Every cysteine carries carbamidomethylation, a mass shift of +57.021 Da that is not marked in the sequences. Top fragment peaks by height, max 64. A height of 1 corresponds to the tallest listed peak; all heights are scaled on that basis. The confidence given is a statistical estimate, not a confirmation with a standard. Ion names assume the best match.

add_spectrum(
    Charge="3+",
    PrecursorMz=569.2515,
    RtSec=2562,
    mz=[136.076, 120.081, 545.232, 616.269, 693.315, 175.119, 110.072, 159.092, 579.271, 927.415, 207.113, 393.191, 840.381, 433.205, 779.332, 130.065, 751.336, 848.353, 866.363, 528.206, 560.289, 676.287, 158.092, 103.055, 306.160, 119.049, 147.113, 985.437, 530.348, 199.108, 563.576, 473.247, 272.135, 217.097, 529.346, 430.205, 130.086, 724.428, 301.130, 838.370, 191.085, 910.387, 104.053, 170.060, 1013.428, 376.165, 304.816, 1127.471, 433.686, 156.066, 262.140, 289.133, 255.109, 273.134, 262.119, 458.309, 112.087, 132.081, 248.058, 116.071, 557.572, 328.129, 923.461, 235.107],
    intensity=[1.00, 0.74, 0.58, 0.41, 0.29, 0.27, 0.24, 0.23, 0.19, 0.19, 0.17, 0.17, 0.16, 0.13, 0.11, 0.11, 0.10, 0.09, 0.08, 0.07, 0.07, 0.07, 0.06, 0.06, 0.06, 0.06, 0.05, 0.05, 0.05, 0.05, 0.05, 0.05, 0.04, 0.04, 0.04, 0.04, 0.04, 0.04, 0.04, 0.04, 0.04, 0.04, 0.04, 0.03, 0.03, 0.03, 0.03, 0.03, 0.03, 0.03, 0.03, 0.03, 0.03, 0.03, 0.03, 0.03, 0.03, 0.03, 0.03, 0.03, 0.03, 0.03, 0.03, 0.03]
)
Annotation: imm. Y at 136.08; imm. F at 120.08; b5+ at 545.23; b6+ at 616.27; y5+ at 693.32; y1+ at 175.12; imm. W at 159.09; y4+ at 579.27; y7+ at 927.42; int AY-CO at 207.11; y3+ at 393.19; y6+ at 840.38; b7+ at 779.33; a7+ at 751.34; b8-H2O+ at 848.35; b8+ at 866.36; b5-NH3+ at 528.21; y5-NH3+ at 676.29; y1-NH3+ at 158.09; y2+ at 306.16; a9+ at 985.44; parent-NH3+++ at 563.58; b2+ at 272.14; b4+ at 430.21; int NW at 301.13; a8+ at 838.37; y7-NH3+ at 910.39; imm. M at 104.05; b9+ at 1013.43; y3-NH3+ at 376.17; b10+ at 1127.47; b8++ at 433.69; y2-NH3+ at 289.13; b2-NH3+ at 255.11; int NW-CO at 273.13; int FN at 262.12; imm. R-NH3 at 112.09; int AY at 235.11
Peptide: RDTGDAYSFNWSMR (prob. 0.99)
Modifications: none; Bonds covered: 11 of 13; Taxon: Escherichia coli; Observed mass: 1704.733 Da; Order taken from the database: R1-D2, T3-G4

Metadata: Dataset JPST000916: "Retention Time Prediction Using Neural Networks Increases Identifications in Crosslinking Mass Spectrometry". The origin of the sample is Escherichia coli. Experimental condition: strain: K-12 BW25113; material: cell lysate (soluble high molecular weight proteome); treatment: crosslinked with disuccinimidyl suberate; extract: SEC fractions pooled, SCX and hSAX fractionation; fraction: SCX 18, hSAX 10. The protease here was trypsin. Instrument of acquisition: Q Exactive.